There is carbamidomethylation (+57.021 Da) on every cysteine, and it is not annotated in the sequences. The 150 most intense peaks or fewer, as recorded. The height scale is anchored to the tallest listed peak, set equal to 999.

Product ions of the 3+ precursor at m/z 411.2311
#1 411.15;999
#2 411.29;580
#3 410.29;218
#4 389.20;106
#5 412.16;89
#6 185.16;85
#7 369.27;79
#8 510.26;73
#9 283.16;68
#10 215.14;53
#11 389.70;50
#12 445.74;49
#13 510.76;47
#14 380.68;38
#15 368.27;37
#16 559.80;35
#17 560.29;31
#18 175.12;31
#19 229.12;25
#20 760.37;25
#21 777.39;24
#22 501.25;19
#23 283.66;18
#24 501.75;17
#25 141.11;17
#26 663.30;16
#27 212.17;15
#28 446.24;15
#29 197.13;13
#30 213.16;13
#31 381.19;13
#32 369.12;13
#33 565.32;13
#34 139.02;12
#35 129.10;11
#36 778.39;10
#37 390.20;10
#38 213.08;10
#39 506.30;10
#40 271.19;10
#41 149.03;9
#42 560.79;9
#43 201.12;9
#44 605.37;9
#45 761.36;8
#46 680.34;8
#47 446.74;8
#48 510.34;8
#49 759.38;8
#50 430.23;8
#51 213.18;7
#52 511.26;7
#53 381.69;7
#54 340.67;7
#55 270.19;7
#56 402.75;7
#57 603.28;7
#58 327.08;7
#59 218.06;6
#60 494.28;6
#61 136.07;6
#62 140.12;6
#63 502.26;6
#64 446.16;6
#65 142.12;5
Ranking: {"LVELPDAYRR": 0.99}
Modified residues: none; Formula: C55H90N16O16; Theoretical neutral mass: 1230.6721 Da; Mass error: -0.5 ppm; Explained intensity: 29%; Backbone bonds with an ion: 8 of 9; Neutral mass: 1230.671 Da
Matched peaks: y6++ = 389.20, a2 = 185.16, y8++ = 510.26, y4++ = 283.16, y6++ 13C = 389.70, y7++ = 445.74, y8++ 13C = 510.76, y6-NH3++ = 380.68, y9++ = 559.80, y9++ 13C = 560.29, y1 = 175.12, int(VE) = 229.12, y6-NH3 = 760.37, y6 = 777.39, y8-H2O++ = 501.25, y4++ 13C = 283.66, y8-H2O++ 13C = 501.75, y5-NH3 = 663.30, y7++ 13C = 446.24, b2 = 213.16, y6-NH3++ 13C = 381.19, y4 = 565.32, y6 13C = 778.39, y6++ 13C2 = 390.20, int(PD) = 213.08, y9++ 13C2 = 560.79, int(VE-CO) = 201.12, y5 = 680.34, y7++ 13C2 = 446.74, y6-H2O = 759.38, y8++ 13C2 = 511.26, y6-NH3++ 13C2 = 381.69, y5++ = 340.67, int(PDAYR) = 603.28, y3 = 494.28, Y immonium = 136.07, y8-H2O++ 13C2 = 502.26

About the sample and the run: Conditions of this sample: organism: Nicotiana benthamiana. Digest: trypsin. Spectra were recorded on Orbitrap Exploris 480 using HCD fragmentation.